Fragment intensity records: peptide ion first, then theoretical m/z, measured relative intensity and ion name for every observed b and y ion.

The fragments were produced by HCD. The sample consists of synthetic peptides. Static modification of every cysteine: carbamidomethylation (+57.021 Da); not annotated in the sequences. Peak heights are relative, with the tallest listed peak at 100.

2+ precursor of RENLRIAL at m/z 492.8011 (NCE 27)
132.102 : 27 (y1)
203.139 : 46 (y2)
286.151 : 15 (b2)
335.193 : 100 (b5^2)
391.735 : 20 (b6^2)
400.194 : 21 (b3)
427.254 : 97 (b7^2)
513.278 : 24 (b4)
585.408 : 13 (y5)
699.451 : 34 (y6)
828.494 : 56 (y7)

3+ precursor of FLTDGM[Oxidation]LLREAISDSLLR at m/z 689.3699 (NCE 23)
175.119 : 1 (y1)
261.160 : 20 (b2)
288.203 : 1 (y2)
345.693 : 1 (y6^2)
362.207 : 2 (b3)
402.235 : 1 (y7^2)
477.234 : 1 (b4)
488.319 : 2 (y4)
532.284 : 2 (b9^2)
580.325 : 4 (y10^2)
596.805 : 5 (b10^2)
603.346 : 5 (y5)
632.324 : 13 (b11^2)
636.867 : 2 (y11^2)
688.866 : 6 (b12^2)
690.378 : 100 (y6)
693.409 : 1 (y12^2)
732.382 : 2 (b13^2)
795.438 : 6 (y14^2)
803.462 : 7 (y7)
852.951 : 10 (y15^2)
874.499 : 1 (y8)
889.953 : 1 (b16^2)
903.475 : 64 (y16^2)
907.459 : 2 (b8)
946.495 : 1 (b17^2)
960.017 : 3 (y17^2)
1063.560 : 1 (b9)
1263.640 : 2 (b11)

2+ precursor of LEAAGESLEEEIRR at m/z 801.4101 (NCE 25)
175.119 : 18 (y1)
243.134 : 7 (b2)
314.171 : 13 (b3)
444.304 : 8 (y3)
516.278 : 25 (y8^2)
571.272 : 5 (b6)
573.347 : 8 (y4)
609.310 : 6 (y10^2)
644.828 : 7 (y11^2)
680.347 : 100 (y12^2)
702.389 : 16 (y5)
744.868 : 5 (y13^2)
900.431 : 9 (b9)
1029.474 : 6 (b10)
1031.548 : 4 (y8)
1158.516 : 6 (b11)
1217.612 : 4 (y10)
1271.600 : 3 (b12)
1427.701 : 10 (b13)

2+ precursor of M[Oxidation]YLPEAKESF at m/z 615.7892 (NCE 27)
166.086 : 71 (y1)
253.118 : 8 (y2)
311.106 : 47 (b2)
404.198 : 7 (y7^2)
424.190 : 50 (b3)
510.256 : 5 (y4)
581.293 : 5 (y5)
710.336 : 3 (y6)
807.388 : 100 (y7)
920.472 : 14 (y8)
978.460 : 5 (b8)
1083.536 : 4 (y9)

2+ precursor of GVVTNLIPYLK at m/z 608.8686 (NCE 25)
147.113 : 5 (y1)
157.097 : 18 (b2)
256.166 : 20 (b3)
260.197 : 4 (y2)
357.213 : 11 (b4)
423.260 : 3 (y3)
430.766 : 2 (y7^2)
471.256 : 3 (b5)
481.289 : 9 (y8^2)
520.313 : 100 (y4)
530.824 : 16 (y9^2)
580.358 : 1 (y10^2)
584.340 : 11 (b6)
633.397 : 40 (y5)
697.424 : 10 (b7)
746.481 : 24 (y6)
860.524 : 41 (y7)
957.540 : 1 (b9)
961.572 : 73 (y8)
1060.640 : 20 (y9)
1070.625 : 2 (b10)